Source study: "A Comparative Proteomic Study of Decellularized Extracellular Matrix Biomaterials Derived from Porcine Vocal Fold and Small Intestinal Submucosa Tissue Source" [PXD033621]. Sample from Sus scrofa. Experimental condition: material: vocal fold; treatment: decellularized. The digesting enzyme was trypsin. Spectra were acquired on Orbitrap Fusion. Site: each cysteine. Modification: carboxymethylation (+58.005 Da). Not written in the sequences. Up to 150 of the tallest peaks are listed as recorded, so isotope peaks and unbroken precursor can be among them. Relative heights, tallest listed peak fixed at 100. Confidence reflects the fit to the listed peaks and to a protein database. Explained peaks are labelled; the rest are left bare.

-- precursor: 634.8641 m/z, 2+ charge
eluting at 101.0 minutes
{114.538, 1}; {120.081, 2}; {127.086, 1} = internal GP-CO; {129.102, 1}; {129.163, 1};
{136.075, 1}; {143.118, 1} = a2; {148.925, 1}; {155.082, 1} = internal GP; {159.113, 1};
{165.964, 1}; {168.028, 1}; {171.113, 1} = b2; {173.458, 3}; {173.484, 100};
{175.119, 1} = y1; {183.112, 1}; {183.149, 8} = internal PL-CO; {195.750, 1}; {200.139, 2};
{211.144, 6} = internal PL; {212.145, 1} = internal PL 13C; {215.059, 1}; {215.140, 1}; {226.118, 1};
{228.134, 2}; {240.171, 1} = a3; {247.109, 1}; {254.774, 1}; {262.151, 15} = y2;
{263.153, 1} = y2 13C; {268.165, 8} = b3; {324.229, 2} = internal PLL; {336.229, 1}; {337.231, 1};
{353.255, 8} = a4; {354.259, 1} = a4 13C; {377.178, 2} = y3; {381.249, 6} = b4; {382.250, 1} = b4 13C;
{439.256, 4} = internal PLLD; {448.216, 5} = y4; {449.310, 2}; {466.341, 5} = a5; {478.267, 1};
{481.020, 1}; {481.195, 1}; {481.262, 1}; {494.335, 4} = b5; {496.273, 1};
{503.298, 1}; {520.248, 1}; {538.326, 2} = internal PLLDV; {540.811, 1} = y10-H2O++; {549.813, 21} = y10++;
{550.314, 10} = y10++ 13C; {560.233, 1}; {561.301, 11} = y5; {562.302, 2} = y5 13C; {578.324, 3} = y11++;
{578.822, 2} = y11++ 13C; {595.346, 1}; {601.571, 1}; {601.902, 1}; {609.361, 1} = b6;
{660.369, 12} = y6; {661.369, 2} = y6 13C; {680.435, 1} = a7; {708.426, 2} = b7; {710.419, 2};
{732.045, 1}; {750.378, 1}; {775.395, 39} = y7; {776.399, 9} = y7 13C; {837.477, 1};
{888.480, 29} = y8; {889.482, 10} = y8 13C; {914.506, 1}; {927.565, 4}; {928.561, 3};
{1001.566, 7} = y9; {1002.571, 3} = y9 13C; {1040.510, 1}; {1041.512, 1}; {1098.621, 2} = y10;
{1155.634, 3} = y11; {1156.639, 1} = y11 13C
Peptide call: LGPLLDVLADSR
Certainty: 99%
PTMs: none | Elemental formula: C56H97N15O18 | Theoretical neutral mass: 1267.7136 Da | Precursor mass error: +0.0 ppm | Explained intensity: 63% | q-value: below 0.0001 | Stretches of unproven order: none